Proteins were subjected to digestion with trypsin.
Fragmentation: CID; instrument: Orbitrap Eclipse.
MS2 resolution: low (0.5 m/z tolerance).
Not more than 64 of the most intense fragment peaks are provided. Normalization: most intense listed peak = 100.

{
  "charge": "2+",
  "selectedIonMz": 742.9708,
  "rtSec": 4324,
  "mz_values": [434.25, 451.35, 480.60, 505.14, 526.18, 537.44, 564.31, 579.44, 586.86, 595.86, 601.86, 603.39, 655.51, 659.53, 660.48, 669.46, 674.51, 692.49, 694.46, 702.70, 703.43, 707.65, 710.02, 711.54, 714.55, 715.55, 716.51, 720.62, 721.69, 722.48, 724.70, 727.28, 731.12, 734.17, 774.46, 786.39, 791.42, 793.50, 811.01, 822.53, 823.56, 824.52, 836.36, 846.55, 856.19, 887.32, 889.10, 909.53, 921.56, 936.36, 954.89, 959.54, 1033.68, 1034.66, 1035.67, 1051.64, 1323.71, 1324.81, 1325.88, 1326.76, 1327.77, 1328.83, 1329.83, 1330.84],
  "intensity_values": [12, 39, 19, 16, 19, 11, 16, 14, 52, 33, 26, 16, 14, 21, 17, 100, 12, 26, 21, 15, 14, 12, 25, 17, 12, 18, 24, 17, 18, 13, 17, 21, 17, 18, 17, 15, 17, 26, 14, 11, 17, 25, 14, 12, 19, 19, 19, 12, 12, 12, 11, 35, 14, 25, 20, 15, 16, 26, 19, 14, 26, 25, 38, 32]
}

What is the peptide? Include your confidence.
#1 (tmtpro)-EFLVQLK(tmtpro), probable

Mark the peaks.
434.25 [b1], 451.35 [y1], 564.31 [y2 or b2-NH3], 674.51 [y3-H2O], 692.49 [y3], 694.46 [b3], 734.17 [precursor-H2O^2], 791.42 [y4], 793.50 [b4], 921.56 [b5], 1034.66 [b6], 1035.67 [b6+i], 1051.64 [y6]

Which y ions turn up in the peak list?
y1, y3, y4 and y6.

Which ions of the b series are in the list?
b1, b3, b4, b5 and b6.

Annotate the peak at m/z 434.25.
Peak m/z 434.25 -> b1: the first residue (E), charge 1+.

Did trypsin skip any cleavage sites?
No.